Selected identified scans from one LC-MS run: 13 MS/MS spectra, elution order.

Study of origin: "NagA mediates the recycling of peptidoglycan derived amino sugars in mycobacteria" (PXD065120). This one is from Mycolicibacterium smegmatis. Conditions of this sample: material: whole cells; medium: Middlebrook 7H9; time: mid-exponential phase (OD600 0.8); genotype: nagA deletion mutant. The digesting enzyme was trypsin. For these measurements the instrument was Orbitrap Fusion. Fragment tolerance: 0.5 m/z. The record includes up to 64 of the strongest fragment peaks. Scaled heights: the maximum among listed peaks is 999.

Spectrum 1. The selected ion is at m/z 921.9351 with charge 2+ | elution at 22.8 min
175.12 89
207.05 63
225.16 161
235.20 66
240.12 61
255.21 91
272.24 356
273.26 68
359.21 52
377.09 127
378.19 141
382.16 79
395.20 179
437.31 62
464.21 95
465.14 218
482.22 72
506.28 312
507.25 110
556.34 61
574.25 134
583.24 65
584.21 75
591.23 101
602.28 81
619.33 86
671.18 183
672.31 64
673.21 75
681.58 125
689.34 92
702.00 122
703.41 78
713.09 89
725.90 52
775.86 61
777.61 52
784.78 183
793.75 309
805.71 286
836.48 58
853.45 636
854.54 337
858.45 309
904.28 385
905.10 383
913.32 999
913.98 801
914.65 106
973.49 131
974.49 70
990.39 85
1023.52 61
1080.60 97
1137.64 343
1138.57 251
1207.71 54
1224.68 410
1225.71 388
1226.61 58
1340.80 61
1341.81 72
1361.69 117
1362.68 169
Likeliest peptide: QEHSHSGGGLPSYPHPR
Reliability: 0.99
Peaks accounted for: 913.32 is p-H2O²⁺ | 853.45 is y7 | 1224.68 is y12 | 1225.71 is y12 isotope | 272.24 is y2 | 1137.64 is y11 | 854.54 is y7 isotope | 506.28 is y4 | 793.75 is y15²⁺ | 1138.57 is y11 isotope | 465.14 is b4-NH3 | 395.20 is b3 | 378.19 is b3-NH3 | 973.49 is b10-NH3 | 377.09 is b3-H2O | 681.58 is y13²⁺ | 1361.69 is y13 | 507.25 is y4 isotope | 591.23 is a5 | 1080.60 is y10 | 464.21 is b4-H2O | 689.34 is b6-NH3 | 255.21 is y2-NH3 | 175.12 is y1 | 619.33 is b5 | 990.39 is b10 | 602.28 is b5-NH3 | 482.22 is b4 | 974.49 is b10-NH3 isotope | 240.12 is b2-H2O | 1023.52 is y9 | 836.48 is y7-NH3 | 1207.71 is y12-NH3

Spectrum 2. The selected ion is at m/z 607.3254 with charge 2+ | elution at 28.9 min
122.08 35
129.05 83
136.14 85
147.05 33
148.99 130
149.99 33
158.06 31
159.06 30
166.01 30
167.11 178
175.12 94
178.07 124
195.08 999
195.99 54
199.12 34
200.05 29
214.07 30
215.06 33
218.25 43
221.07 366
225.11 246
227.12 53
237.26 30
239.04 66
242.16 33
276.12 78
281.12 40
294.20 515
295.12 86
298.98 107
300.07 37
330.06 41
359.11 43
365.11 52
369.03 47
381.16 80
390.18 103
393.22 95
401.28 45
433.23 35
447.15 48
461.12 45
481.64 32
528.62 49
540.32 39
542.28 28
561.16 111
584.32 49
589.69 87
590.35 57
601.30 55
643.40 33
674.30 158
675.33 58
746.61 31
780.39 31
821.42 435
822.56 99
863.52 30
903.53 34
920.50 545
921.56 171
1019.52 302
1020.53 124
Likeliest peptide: GHVVFINSGAGR
Reliability: 0.99
Peaks accounted for: 195.08 is b2 | 920.50 is y9 | 294.20 is b3 | 821.42 is y8 | 1019.52 is y10 | 167.11 is a2 | 921.56 is y9 isotope | 674.30 is y7 | 178.07 is b2-NH3 | 1020.53 is y10 isotope | 561.16 is y6 | 822.56 is y8 isotope | 393.22 is b4 | 175.12 is y1 | 276.12 is b3-H2O | 675.33 is y7 isotope | 447.15 is y5 | 281.12 is y6²⁺ | 540.32 is b5 | 903.53 is y9-NH3 | 215.06 is y2-NH3 | 158.06 is y1-NH3 | 214.07 is y2-H2O

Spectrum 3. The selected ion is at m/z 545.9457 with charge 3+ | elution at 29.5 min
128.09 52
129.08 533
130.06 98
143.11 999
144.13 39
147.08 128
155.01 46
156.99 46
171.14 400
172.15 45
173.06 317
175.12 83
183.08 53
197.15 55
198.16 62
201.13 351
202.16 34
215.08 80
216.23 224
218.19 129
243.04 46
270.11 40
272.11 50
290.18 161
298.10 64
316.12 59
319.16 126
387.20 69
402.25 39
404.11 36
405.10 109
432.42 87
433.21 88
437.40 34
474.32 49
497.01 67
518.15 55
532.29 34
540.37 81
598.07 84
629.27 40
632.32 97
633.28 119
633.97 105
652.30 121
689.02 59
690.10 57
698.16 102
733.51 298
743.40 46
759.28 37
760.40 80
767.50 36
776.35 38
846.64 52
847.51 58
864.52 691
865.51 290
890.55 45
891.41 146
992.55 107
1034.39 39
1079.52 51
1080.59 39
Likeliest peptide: AVAEADSKPDGYLTAK
Reliability: 0.99
Peaks accounted for: 143.11 is a2 | 864.52 is y8 | 129.08 is y1-H2O | 171.14 is b2 | 201.13 is y2-NH3 | 733.51 is y14²⁺ | 865.51 is y8 isotope | 218.19 is y2 | 147.08 is y1 | 319.16 is y3 | 652.30 is y6 | 633.28 is y12²⁺ | 992.55 is y9 | 698.16 is y13²⁺ | 433.21 is y8²⁺ | 432.42 is y4 | 598.07 is y11²⁺ | 497.01 is y9²⁺ | 1079.52 is y10 | 1080.59 is y10 isotope | 767.50 is y7

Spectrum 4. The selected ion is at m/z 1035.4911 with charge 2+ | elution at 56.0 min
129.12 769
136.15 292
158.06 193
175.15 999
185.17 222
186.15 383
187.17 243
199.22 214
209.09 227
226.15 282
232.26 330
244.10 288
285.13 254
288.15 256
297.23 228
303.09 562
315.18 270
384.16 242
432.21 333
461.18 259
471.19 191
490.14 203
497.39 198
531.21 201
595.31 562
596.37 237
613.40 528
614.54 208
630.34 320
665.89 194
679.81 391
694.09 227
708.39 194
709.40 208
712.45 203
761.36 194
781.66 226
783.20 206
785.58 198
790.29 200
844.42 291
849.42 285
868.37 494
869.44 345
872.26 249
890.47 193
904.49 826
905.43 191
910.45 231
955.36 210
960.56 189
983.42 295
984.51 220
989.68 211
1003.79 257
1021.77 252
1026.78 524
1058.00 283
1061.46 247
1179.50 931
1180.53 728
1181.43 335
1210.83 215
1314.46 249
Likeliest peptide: FDRDYYMTEHVPLVER
Reliability: 0.90
Peaks accounted for: 175.15 is y1 | 904.49 is y14²⁺ | 613.40 is y5 | 1026.78 is p-H2O²⁺ | 679.81 is b10²⁺ | 136.15 is imm Y | 849.42 is y7 | 1210.83 is y10 | 614.54 is y5 isotope | 712.45 is y6 | 490.14 is y8²⁺ | 158.06 is y1-NH3 | 960.56 is y8-H2O

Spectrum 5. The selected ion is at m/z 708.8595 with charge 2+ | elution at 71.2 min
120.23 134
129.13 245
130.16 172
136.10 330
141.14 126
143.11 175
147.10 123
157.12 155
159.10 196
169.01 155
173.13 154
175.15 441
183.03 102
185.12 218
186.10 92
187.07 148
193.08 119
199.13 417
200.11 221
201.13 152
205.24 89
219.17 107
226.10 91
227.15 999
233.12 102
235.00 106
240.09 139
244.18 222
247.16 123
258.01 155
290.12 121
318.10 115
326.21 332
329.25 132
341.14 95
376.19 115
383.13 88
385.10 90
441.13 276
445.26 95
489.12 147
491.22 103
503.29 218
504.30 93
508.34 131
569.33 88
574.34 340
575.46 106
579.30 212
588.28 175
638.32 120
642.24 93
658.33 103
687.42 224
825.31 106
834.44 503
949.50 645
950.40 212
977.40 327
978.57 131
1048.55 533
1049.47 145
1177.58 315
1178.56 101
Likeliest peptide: AAPEVDFLAVNDR
Reliability: 0.99
Peaks accounted for: 949.50 is y8 | 1048.55 is y9 | 834.44 is y7 | 175.15 is y1 | 574.34 is y5 | 1177.58 is y10 | 687.42 is y6 | 503.29 is y4 | 950.40 is y8 isotope | 143.11 is b2 | 157.12 is y1-H2O | 1049.47 is y9 isotope | 240.09 is b3 | 120.23 is imm F | 290.12 is y2 | 575.46 is y5 isotope | 1178.56 is y10 isotope | 341.14 is a4 | 504.30 is y4 isotope

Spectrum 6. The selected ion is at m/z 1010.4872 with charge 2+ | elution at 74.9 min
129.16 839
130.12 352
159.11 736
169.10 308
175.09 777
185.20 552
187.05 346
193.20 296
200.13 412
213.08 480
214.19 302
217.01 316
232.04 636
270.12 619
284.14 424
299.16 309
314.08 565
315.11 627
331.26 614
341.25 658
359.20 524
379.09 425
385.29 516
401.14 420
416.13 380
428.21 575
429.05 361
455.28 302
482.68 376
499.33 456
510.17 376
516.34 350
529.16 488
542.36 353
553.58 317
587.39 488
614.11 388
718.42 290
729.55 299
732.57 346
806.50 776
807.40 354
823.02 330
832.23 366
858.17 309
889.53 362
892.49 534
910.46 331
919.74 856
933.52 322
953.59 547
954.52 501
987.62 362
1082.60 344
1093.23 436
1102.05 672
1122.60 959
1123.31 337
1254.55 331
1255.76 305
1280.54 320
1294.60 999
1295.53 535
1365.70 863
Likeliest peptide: VIGAWQAGDTESAFAHFGR
Reliability: 0.99
Peaks accounted for: 1294.60 is y12 | 1122.60 is y10 | 1365.70 is y13 | 175.09 is y1 | 159.11 is imm W | 341.25 is b4 | 232.04 is y2 | 270.12 is b3 | 185.20 is a2 | 1295.53 is y12 isotope | 892.49 is y8 | 587.39 is y5 | 213.08 is b2 | 379.09 is y3 | 516.34 is y4

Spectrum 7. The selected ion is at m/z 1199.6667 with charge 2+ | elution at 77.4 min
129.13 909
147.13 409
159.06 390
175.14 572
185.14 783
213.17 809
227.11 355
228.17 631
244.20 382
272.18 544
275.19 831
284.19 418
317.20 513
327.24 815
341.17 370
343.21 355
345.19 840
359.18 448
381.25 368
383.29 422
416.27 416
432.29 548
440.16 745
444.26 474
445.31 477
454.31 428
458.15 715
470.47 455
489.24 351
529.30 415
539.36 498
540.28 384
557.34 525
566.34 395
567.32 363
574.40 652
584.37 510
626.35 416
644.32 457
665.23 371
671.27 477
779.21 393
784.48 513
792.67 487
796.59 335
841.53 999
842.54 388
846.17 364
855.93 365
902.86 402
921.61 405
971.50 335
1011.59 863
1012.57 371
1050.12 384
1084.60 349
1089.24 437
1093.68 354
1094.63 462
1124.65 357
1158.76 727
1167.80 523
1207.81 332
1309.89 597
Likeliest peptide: IVSTGVSGLSPEIM(ox)GLGPIEAVKK
Reliability: 0.99
Peaks accounted for: 841.53 is y8 | 129.13 is y1-H2O | 1011.59 is y10 | 275.19 is y2 | 213.17 is b2 | 185.14 is a2 | 1158.76 is y11 | 458.15 is b5 | 574.40 is y5 | 272.18 is a3 | 557.34 is b6 | 784.48 is y7 | 539.36 is b6-H2O | 445.31 is y4 | 644.32 is b7 | 383.29 is b4-H2O | 626.35 is b7-H2O | 147.13 is y1 | 921.61 is y18²⁺ | 842.54 is y8 isotope | 1050.12 is y21²⁺ | 1012.57 is y10 isotope | 1093.68 is y22²⁺

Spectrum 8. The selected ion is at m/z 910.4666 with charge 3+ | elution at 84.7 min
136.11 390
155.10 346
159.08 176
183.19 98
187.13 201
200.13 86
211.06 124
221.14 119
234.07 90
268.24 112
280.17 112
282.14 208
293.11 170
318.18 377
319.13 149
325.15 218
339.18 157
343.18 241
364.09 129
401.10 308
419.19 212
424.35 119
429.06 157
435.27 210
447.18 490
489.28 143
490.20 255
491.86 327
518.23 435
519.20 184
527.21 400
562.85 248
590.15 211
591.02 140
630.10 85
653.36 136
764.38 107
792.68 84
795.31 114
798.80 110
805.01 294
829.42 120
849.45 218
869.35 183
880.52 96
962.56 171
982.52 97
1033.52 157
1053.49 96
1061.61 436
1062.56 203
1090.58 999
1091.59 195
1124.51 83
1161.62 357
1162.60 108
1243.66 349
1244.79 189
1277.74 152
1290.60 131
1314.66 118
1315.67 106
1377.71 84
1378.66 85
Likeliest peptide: VPGGSGGGSAAALAAYQAPLAIGSDTGGSIR
Reliability: 0.90
Peaks accounted for: 1061.61 is b25-H2O²⁺ | 136.11 is imm Y | 1243.66 is y13 | 491.86 is b13²⁺ | 562.85 is b15²⁺ | 849.45 is y9 | 590.15 is y6 | 1244.79 is y13 isotope | 869.35 is b12 | 962.56 is y10 | 293.11 is b4-H2O | 1033.52 is y11 | 489.28 is y5 | 1314.66 is y14 | 982.52 is b13 | 1053.49 is b14 | 792.68 is b19²⁺ | 1124.51 is b15

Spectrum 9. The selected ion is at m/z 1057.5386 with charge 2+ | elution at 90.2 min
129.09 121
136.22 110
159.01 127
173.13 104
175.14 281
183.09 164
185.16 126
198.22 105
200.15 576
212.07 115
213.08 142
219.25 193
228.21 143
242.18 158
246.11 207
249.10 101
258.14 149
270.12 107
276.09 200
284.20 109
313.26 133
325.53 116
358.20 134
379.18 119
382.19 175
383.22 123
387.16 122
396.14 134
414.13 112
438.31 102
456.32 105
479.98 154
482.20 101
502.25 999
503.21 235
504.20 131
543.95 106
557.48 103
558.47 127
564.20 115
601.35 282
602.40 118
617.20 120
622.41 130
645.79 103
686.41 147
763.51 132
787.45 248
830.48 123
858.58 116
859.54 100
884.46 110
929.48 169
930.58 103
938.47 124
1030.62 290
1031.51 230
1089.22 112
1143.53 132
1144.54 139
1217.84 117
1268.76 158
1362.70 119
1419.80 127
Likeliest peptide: AQLNPATGSMLTAAWVPETR
Reliability: 0.99
Peaks accounted for: 502.25 is y4 | 200.15 is b2 | 1030.62 is y9 | 601.35 is y5 | 175.14 is y1 | 787.45 is y6 | 503.21 is y4 isotope | 1031.51 is y9 isotope | 276.09 is y2 | 929.48 is y8 | 183.09 is b2-NH3 | 258.14 is y2-H2O | 313.26 is b3 | 1143.53 is y10 | 159.01 is imm W | 602.40 is y5 isotope | 858.58 is y7 | 930.58 is y8 isotope

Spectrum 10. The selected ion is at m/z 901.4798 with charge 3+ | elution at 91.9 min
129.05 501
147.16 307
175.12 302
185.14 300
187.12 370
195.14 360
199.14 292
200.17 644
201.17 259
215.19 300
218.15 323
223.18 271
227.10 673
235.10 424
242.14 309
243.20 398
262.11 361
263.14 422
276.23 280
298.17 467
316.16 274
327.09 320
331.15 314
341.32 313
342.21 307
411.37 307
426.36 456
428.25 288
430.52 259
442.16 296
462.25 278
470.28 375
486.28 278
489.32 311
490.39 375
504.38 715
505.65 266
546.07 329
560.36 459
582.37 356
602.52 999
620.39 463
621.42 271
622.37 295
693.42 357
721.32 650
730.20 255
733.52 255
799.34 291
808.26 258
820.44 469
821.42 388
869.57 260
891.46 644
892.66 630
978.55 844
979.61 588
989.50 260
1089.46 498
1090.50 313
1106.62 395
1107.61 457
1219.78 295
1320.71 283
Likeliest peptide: FDPEAKPGISNLLTIQSAVTGTTVDK
Reliability: 0.99
Peaks accounted for: 978.55 is y10 | 721.32 is y7 | 891.46 is y9 | 979.61 is y10 isotope | 820.44 is y8 | 620.39 is y6 | 560.36 is b5 | 1107.61 is y22²⁺ | 235.10 is a2 | 263.14 is b2 | 1106.62 is y11 | 262.11 is y2 | 489.32 is b4 | 147.16 is y1 | 1219.78 is y12 | 799.34 is b15²⁺ | 1320.71 is y13 | 462.25 is y4 | 733.52 is b14-H2O²⁺

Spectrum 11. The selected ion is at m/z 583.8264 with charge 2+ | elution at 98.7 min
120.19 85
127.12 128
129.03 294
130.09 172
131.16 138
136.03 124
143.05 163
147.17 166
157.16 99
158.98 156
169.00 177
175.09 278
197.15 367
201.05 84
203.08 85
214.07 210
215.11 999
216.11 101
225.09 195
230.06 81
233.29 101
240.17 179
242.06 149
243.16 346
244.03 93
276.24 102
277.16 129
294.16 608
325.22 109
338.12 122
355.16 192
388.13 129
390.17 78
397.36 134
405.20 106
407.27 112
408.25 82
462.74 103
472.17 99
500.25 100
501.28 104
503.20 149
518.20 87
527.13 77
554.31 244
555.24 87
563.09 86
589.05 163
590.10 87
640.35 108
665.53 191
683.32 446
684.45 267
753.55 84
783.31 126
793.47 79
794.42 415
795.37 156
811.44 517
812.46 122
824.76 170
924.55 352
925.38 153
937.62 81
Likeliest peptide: ELLQEFLFK
Reliability: 0.99
Peaks accounted for: 215.11 is a2 | 294.16 is y2 | 811.44 is y6 | 683.32 is y5 | 794.42 is y6-NH3 | 924.55 is y7 | 243.16 is b2 | 554.31 is y4 | 225.09 is b2-H2O | 147.17 is y1 | 795.37 is y6-NH3 isotope | 925.38 is y7 isotope | 277.16 is y2-NH3 | 812.46 is y6 isotope | 338.12 is b3-H2O | 407.27 is y3 | 462.74 is y7²⁺ | 555.24 is y4 isotope | 120.19 is imm F | 793.47 is y6-H2O | 390.17 is y3-NH3

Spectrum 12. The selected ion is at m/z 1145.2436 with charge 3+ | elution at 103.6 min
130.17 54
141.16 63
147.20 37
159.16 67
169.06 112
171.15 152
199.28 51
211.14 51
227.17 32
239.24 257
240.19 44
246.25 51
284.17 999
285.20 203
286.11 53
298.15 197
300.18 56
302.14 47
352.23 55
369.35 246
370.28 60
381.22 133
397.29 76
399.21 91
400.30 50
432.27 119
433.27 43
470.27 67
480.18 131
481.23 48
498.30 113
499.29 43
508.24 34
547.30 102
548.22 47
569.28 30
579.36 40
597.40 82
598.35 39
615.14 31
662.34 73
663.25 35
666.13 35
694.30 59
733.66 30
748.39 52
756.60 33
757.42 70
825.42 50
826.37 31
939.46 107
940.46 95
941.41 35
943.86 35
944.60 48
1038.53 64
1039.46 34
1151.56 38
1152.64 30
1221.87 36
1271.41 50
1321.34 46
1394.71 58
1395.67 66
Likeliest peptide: LGLLPAETVVYTGHGDTTTIGGELVNYDDWVK
Reliability: 0.90
Peaks accounted for: 284.17 is b3 | 369.35 is a4 | 171.15 is b2 | 432.27 is y3 | 939.46 is y7 | 547.30 is y4 | 397.29 is b4 | 662.34 is y5 | 470.27 is y7²⁺ | 159.16 is imm W | 1038.53 is y8 | 694.30 is b7 | 1394.71 is y12 | 130.17 is y1-NH3 | 246.25 is y2 | 825.42 is y6 | 548.22 is y4 isotope | 433.27 is y3 isotope | 1151.56 is y9 | 147.20 is y1 | 663.25 is y5 isotope | 1039.46 is y8 isotope | 826.37 is y6 isotope | 1152.64 is y9 isotope

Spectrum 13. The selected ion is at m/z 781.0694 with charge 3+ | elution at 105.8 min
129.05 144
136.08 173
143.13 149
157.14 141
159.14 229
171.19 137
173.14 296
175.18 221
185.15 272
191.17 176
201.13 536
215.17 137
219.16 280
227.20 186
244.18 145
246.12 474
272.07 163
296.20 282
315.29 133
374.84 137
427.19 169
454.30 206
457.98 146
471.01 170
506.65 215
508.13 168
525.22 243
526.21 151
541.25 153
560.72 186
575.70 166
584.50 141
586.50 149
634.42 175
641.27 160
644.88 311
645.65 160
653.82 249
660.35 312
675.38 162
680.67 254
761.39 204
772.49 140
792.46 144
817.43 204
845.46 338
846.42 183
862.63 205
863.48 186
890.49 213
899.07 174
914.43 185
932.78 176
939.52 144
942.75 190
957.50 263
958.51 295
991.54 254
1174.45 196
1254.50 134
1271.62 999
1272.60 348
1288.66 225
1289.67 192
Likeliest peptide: AFITPNGANAIPSEINAWLDAR
Reliability: 0.99
Peaks accounted for: 1271.62 is y11 | 201.13 is b2-H2O | 246.12 is y2 | 1272.60 is y11 isotope | 845.46 is y7 | 660.35 is y5 | 958.51 is y8 | 219.16 is b2 | 957.50 is b10 | 159.14 is imm W | 175.18 is y1 | 1174.45 is y10 | 846.42 is y7 isotope | 191.17 is a2 | 939.52 is b10-H2O | 157.14 is y1-H2O | 584.50 is b12²⁺ | 772.49 is b8